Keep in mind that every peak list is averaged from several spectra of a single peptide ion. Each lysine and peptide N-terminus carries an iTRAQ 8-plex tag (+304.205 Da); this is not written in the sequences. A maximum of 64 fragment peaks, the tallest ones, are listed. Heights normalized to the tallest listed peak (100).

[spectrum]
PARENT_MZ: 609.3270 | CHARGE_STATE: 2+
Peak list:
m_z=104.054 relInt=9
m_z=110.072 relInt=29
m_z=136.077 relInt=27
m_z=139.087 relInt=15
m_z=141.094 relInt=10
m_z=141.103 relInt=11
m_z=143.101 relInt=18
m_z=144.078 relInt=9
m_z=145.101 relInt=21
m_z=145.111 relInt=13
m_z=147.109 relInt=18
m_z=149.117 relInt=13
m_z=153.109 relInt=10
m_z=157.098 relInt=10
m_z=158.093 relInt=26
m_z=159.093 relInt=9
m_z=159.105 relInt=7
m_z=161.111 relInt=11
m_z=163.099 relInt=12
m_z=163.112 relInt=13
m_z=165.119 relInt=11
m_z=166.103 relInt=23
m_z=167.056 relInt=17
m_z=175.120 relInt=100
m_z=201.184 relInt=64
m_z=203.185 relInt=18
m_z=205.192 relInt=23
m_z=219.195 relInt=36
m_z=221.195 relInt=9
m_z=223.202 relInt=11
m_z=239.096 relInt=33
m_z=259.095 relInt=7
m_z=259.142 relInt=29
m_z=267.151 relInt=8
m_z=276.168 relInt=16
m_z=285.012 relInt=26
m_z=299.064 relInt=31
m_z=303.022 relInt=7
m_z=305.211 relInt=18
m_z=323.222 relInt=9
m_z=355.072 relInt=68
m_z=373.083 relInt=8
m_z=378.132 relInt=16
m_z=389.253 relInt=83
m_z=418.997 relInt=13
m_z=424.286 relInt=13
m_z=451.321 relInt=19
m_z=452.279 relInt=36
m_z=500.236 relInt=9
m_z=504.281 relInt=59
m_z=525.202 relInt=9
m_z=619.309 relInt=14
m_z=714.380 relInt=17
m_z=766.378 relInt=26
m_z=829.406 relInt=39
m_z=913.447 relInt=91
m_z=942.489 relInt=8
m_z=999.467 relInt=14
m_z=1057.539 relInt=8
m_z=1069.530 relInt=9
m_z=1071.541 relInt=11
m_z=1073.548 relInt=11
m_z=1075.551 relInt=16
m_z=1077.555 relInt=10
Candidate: FFDDLTR (prob. 99%)
Modifications: only the fixed ones
Bond coverage: 6 of 6
Protein: Chaperone protein DnaJ (dnaJ, P08622)
Residues whose order the peaks leave open: none
Peak assignments:
158.09: y1-NH3
175.12: y1
259.14: y2-NH3
276.17: y2
305.21: cleaved tag
378.13: int FDD
389.25: y3
424.29: a1
452.28: b1
504.28: y4
619.31: y5
714.38: b3
766.38: y6
829.41: b4
942.49: b5

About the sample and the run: The sample analysed here came from Escherichia coli. Fragmentation | HCD.